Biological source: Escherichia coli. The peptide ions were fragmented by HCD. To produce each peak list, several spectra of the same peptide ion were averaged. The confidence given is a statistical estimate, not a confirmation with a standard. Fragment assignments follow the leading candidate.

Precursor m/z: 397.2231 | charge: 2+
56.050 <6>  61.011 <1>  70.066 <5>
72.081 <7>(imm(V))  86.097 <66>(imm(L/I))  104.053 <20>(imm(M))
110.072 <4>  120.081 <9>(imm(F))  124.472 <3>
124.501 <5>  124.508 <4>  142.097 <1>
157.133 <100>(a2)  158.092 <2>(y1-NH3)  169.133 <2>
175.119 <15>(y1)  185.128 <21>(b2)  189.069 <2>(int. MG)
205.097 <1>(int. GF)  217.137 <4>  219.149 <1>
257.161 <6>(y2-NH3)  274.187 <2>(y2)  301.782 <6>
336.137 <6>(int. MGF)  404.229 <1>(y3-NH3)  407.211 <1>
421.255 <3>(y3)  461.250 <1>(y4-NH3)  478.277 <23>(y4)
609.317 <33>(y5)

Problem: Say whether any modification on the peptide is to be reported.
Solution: Negative.

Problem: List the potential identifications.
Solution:
* AIMGFVR | secure, 99%

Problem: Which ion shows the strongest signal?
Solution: m/z 157.133 is assigned as a2, that is, the first 2 residues (AI), charge 1+, minus CO.